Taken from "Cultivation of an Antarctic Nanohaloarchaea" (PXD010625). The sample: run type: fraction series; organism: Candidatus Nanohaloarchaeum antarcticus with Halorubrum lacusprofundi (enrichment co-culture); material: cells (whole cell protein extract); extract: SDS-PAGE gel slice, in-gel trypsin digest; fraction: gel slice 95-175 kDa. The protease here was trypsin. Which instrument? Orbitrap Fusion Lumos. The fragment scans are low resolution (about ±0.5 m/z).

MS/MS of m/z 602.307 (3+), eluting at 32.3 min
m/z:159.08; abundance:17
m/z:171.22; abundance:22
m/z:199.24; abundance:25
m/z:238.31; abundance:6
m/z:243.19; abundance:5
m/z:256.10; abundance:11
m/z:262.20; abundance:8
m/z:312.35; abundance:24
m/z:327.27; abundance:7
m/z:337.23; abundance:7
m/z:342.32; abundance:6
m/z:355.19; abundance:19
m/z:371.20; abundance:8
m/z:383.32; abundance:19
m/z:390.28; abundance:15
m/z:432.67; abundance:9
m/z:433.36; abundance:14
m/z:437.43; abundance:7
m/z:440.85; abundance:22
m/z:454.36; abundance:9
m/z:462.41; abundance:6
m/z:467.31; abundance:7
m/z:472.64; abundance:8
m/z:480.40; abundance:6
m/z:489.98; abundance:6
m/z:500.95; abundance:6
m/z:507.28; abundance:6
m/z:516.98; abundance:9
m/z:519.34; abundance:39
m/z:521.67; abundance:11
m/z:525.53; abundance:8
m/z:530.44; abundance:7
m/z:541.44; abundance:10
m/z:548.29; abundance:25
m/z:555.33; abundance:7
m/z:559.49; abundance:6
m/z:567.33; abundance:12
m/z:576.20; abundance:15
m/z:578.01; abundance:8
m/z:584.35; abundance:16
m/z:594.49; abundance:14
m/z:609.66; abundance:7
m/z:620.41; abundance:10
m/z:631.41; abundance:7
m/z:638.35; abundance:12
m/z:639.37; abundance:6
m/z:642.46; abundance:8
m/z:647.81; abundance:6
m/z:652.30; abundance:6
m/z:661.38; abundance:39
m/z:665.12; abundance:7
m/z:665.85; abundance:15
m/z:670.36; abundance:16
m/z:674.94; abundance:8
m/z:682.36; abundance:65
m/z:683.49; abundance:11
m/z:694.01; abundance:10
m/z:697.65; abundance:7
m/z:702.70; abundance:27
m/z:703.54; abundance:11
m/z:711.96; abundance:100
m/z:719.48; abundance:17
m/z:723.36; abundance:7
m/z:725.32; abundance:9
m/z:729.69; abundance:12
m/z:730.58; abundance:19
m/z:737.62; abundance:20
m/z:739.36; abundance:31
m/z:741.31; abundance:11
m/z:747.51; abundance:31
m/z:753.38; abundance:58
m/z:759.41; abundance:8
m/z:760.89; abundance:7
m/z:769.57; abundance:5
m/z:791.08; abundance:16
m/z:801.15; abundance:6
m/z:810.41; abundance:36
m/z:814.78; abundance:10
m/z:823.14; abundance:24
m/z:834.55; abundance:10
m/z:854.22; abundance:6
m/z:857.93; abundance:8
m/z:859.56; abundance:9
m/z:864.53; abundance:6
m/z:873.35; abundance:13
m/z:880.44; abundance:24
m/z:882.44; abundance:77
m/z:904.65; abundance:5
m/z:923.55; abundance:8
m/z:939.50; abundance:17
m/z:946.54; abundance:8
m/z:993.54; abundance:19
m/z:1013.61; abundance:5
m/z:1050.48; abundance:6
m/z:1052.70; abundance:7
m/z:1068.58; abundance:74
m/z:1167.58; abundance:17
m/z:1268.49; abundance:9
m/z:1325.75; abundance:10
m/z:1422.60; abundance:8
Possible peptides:
1. VVLAPGTVE[Carbamidomethyl]EAYEQSR - 0.80
2. VVLAPGTVEE[Carbamidomethyl]AYEQSR - 0.05
Same sequence; the site is what is uncertain.
Peak annotations for the first candidate:
* 711.96 = y12²⁺
* 882.44 = y7
* 1068.58 = y8
* 682.36 = y5
* 753.38 = y6
* 519.34 = y4
* 747.51 = y13²⁺
* 199.24 = b2
* 312.35 = b3
* 171.22 = a2
* 737.62 = b8
* 383.32 = b4
* 719.48 = b8-H2O
* 1167.58 = y9
* 584.35 = y9²⁺
* 390.28 = y3
* 638.35 = b7
* 683.49 = y5 iso1
* 1325.75 = y11
* 620.41 = b7-H2O
* 262.20 = y2
* 923.55 = b9
* 1422.60 = y12
* 1052.70 = b10
* 480.40 = b5
* 864.53 = y7-H2O
* 639.37 = b7 iso1
* 1050.48 = y8-H2O